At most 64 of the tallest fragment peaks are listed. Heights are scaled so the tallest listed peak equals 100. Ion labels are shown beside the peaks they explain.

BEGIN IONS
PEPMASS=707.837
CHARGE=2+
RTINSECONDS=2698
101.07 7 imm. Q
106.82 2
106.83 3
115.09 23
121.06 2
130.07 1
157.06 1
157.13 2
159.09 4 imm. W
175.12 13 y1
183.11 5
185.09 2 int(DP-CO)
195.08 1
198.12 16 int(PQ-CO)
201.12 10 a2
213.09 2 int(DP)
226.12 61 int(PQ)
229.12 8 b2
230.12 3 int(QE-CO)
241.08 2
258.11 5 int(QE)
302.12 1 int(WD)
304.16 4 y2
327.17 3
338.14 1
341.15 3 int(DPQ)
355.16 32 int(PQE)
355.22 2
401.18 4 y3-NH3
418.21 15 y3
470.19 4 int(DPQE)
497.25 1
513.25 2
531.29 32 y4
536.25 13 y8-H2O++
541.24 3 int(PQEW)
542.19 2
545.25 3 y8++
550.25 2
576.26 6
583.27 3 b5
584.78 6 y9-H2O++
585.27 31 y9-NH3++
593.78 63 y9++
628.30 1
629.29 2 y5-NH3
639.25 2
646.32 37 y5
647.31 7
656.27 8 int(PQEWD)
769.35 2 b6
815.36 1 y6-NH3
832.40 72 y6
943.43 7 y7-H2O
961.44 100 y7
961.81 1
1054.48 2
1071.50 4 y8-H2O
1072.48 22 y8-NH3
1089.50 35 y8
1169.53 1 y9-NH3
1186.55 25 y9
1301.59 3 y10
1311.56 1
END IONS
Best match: LDPQEWDINER
Estimated confidence: 99%
PTMs: none | Chemical formula: C61H91N17O22 | Monoisotopic mass: 1413.6525 Da | Bonds covered: 10 of 10 | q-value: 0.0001 | Neutral mass: 1413.659 Da

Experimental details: The sample under study is from Saccharomyces cerevisiae. Recorded for this sample: material: mitochondria; genotype: wild type; method: Orbitrap Exploris 480, DDA positive mode. The proteins were cleaved with trypsin. The spectra were recorded with HCD fragmentation.